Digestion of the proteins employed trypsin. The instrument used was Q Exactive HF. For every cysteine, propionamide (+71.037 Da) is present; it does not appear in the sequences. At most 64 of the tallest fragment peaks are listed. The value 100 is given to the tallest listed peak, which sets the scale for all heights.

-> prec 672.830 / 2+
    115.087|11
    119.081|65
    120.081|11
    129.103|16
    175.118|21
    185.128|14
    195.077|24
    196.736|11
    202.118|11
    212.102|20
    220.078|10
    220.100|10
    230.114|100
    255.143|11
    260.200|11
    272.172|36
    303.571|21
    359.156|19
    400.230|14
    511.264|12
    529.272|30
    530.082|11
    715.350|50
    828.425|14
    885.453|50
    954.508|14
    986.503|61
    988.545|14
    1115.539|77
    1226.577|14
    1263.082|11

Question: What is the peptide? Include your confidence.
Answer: {"TQETGLWEQPR": "99%"}

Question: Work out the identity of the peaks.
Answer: y1 175.118, y2 272.172, y3 400.230, y4 529.272, y5 715.350, y6 828.425, y7 885.453, y8 986.503, y9 1115.539, b2 230.114, b3 359.156, y2-17 255.143, y4-18 511.264, y10-17 1226.577, b2-18 212.102, a2 202.118